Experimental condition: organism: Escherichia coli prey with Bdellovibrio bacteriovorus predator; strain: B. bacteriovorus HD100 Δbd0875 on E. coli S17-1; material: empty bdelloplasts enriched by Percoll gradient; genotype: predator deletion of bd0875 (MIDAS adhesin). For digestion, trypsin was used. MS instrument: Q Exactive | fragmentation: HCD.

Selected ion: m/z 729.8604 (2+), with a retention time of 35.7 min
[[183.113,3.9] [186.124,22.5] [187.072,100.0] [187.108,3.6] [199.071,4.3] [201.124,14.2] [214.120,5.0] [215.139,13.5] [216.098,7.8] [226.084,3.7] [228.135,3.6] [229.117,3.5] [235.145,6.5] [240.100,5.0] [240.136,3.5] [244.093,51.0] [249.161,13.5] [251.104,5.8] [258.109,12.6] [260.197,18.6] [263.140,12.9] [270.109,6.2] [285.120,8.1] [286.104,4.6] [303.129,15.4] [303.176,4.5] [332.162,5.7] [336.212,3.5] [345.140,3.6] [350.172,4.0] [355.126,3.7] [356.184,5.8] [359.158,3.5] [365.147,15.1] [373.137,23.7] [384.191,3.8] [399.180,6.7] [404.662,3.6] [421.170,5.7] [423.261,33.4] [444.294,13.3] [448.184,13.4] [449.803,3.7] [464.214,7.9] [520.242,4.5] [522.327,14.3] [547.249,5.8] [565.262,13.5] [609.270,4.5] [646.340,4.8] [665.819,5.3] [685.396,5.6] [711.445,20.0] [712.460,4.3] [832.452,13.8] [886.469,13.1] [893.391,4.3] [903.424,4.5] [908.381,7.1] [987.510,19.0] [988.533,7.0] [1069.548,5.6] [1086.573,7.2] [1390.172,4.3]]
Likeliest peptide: DAGEVTNSYVYIK
Conf.: 0.99
Also possible: n/a
Modifications: none
Chemical formula: C65H99N15O23
Monoisotopic mass: 1457.7038 Da
Matched intensity: 62%
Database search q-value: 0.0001
Precursor neutral mass: 1457.706 Da
Stretches of unproven order: D1-A2, N7-S8, I12-K13
Ions assigned:
- internal-VT-H2O, 183.113
- b(2), 187.072
- internal-VT, 201.124
- a(3), 216.098
- b(3)-H2O, 226.084
- internal-EV, 229.117
- internal-YV-CO, 235.145
- internal-AGE-H2O, 240.100
- b(3), 244.093
- internal-SY, 251.104
- internal-AGE, 258.109
- y(2), 260.197
- internal-YV, 263.140
- internal-TNS-H2O, 285.120
- internal-TNS, 303.129
- internal-SYV-H2O, 332.162
- a(4), 345.140
- internal-SYV, 350.172
- b(4)-H2O, 355.126
- internal-NSY, 365.147
- b(4), 373.137
- y(3), 423.261
- internal-NSYV, 464.214
- y(4), 522.327
- y(5), 685.396
- y(7), 886.469
- y(8), 987.510
- y(9)-NH3, 1069.548